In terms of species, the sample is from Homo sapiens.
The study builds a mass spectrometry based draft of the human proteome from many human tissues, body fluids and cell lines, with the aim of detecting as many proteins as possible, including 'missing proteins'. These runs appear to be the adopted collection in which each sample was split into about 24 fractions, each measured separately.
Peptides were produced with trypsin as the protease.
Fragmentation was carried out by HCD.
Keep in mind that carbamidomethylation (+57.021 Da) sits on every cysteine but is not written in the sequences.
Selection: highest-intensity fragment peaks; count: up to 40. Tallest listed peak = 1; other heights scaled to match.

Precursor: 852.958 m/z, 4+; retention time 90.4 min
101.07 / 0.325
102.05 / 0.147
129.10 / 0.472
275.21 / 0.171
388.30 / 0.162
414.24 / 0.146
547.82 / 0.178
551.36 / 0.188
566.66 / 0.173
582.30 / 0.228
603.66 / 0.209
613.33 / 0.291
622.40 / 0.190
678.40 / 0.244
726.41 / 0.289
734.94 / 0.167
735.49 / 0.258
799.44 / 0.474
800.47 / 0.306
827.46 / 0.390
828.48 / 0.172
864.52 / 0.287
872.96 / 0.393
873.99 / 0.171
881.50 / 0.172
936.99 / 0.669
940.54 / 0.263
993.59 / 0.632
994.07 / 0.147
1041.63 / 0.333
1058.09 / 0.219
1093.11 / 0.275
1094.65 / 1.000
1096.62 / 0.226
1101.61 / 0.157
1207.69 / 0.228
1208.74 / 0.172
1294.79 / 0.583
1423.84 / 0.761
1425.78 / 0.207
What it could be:
1) RVLDELTLTKADLEM[Oxidation]QIESLTEELAYLKK: 99%
Elemental formula: C150H254N36O51S
Share of listed intensity explained: 48%
Cleavages seen: 15 of 28
Source protein: Keratin, type I cytoskeletal 10 (KRT10, P13645)
Order not shown by the fragments: R1-E5, T9-E14, I17-S19, T21-E22
Fragment matches:
- Q immonium, 101.07
- E immonium, 102.05
- y(1)-H2O, 129.10
- y(2), 275.21
- y(3), 388.30
- b(7)(2+), 414.24
- y(9)(2+), 547.82
- y(4), 551.36
- b(15)(3+), 582.30
- b(5), 613.33
- y(5), 622.40
- b(6), 726.41
- y(6), 735.49
- b(14)(2+), 799.44
- b(7), 827.46
- y(7), 864.52
- b(15)(2+), 872.96
- b(16)(2+), 936.99
- b(8), 940.54
- y(10), 1207.69